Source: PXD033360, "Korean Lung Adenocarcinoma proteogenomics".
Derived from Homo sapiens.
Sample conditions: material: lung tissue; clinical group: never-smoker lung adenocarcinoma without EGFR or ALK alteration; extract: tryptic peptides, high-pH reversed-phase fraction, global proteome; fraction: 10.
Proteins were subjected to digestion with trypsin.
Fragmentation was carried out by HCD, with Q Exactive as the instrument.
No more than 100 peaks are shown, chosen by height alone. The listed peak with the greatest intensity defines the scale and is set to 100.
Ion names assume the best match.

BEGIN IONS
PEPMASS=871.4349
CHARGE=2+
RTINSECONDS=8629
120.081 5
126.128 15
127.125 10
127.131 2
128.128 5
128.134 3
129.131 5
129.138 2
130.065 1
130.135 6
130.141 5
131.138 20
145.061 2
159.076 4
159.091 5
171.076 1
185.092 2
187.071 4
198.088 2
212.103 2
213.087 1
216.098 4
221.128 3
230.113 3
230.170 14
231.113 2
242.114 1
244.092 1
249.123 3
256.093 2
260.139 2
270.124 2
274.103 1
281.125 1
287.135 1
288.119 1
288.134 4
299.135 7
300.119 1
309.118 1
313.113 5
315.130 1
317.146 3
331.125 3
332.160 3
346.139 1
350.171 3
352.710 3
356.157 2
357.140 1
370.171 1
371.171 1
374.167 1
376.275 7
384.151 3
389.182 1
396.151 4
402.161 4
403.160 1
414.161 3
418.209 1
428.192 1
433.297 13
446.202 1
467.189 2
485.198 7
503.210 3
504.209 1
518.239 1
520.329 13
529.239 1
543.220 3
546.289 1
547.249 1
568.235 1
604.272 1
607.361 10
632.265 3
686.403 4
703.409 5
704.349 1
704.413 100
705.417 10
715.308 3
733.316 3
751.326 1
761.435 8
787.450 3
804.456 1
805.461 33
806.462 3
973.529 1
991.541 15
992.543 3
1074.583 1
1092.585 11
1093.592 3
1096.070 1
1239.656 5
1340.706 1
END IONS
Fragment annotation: 376.28 y1, 433.30 y2, 520.33 y3, 607.36 y4, 704.41 y5, 805.46 y6, 991.54 y7, 1092.59 y8, 1239.66 y9, 1340.71 y10, 187.07 b2, 274.10 b3, 331.13 b4, 402.16 b5, 503.21 b6, 751.33 b8, 686.40 y5-H2O, 787.45 y6-H2O, 973.53 y7-H2O, 1074.58 y8-H2O, 256.09 b3-H2O, 313.11 b4-H2O, 384.15 b5-H2O, 485.20 b6-H2O, 632.27 b7-H2O, 733.32 b8-H2O, 159.08 a2, 374.17 a5, 145.06 internal SG, 185.09 internal PS, 198.09 internal ASG-H2O, 212.10 internal GAT-H2O, 216.10 internal ASG, 221.13 internal TF-CO, 230.11 internal GAT, 231.11 internal TF-H2O, 249.12 internal TF, 260.14 internal TW-CO, 270.12 internal TW-H2O, 287.14 internal ASGA, 288.13 internal TW, 317.15 internal SGAT, 332.16 internal TFT-H2O, 350.17 internal TFT, 371.17 internal TWT-H2O, 389.18 internal TWT, 120.08 imm. F, 159.09 imm. W, 230.17 tag ion, 126.13 reporter ion, 127.13 reporter ion, 127.13 reporter ion, 128.13 reporter ion, 128.13 reporter ion, 129.13 reporter ion, 129.14 reporter ion, 130.14 reporter ion, 130.14 reporter ion, 131.14 reporter ion, 504.21 b6 M+1, 705.42 y5 M+1, 806.46 y6 M+1, 992.54 y7 M+1, 1093.59 y8 M+1
Hits:
#1 DASGATFTWTPSSGK(tmt) - 99%
Modified residues: a TMT 6/10/11-plex tag on K15
Calculated monoisotopic mass: 1740.8522 Da
Error: +1.8 ppm
Matched intensity: 86%
Bonds covered: 13 of 14